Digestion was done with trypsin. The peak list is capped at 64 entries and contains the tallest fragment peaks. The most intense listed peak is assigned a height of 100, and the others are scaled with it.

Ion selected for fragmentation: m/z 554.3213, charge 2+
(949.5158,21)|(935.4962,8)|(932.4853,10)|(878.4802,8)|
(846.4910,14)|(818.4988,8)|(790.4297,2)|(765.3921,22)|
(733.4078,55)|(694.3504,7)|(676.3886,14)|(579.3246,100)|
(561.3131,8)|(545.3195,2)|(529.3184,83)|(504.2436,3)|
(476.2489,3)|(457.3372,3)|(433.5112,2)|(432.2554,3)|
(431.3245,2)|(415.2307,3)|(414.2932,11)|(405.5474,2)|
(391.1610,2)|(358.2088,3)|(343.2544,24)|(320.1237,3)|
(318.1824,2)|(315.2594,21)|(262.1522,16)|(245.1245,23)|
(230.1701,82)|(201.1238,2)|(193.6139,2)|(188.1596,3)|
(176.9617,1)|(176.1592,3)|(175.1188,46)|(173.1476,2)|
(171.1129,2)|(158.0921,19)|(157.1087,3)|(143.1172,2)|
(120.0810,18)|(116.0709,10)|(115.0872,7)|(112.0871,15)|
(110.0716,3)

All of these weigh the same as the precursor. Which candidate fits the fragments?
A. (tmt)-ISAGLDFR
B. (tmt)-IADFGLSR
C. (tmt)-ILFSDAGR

B fits best. For the b and y ions, the match counts are 3 for A, 12 for B and 3 for C.

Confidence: confident
Ion assignments: R-NH3 immonium 112.0871; F immonium 120.0810; int GL-CO 143.1172; y1-H2O 157.1087; y1-NH3 158.0921; int GL 171.1129; y1 175.1188; int LS 201.1238; whole tag 230.1701; y2-NH3 245.1245; y2 262.1522; a1 315.2594; int FGL 318.1824; int DFG 320.1237; b1 343.2544; y3-NH3 358.2088; int ADFG 391.1610; b2 414.2932; y4-NH3 415.2307; y4 432.2554; b3 529.3184; prec-H2O^2 545.3195; y5-H2O 561.3131; y5 579.3246; b4 676.3886; y6 694.3504; b5 733.4078; y7 765.3921; a6 818.4988; b6 846.4910